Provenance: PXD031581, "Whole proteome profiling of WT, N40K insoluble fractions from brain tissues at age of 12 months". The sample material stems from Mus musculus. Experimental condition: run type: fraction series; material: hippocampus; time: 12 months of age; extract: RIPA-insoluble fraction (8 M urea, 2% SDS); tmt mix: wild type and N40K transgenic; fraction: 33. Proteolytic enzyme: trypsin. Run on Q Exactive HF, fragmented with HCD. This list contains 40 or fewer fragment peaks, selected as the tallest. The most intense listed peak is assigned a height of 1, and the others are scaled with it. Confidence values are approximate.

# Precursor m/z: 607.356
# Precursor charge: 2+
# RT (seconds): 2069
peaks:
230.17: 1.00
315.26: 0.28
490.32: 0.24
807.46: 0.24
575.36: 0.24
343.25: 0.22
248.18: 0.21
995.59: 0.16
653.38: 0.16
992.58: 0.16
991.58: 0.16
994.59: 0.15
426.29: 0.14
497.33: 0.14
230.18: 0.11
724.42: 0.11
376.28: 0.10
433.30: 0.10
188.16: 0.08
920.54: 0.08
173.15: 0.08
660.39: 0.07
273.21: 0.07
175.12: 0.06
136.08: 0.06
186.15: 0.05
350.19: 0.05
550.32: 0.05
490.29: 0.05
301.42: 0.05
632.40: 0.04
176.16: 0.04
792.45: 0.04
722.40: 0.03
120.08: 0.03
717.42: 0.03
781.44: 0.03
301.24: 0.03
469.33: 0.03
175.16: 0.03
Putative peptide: (+229.16)-LM(+15.99)AYGGK(+229.16) - 0.99
PTMs: a TMT 6/10/11-plex tag on the N-terminus, oxidation on M2 and a TMT 6/10/11-plex tag on K7
Molecular formula: C49[13C]8H94N10[15N]2O14S
Theoretical neutral mass: 1212.6942 Da
Intensity explained: 63%
Backbone bonds with an ion: 6 of 6
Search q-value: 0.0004
Species: Mus musculus
Precursor neutral mass: 1212.697 Da
Residues whose order the peaks leave open: none
Fragment ions: cleaved tag = 230.17; a1 = 315.26; y3 = 490.32; y6-CH4SO = 807.46; parent-CH4SO++ = 575.36; b1 = 343.25; y4 = 653.38; b2-CH4SO = 426.29; b3-CH4SO = 497.33; y5 = 724.42; y1 = 376.28; y2 = 433.30; b4-CH4SO = 660.39; Imm-Y = 136.08; b2 = 490.29; b5-CH4SO = 717.42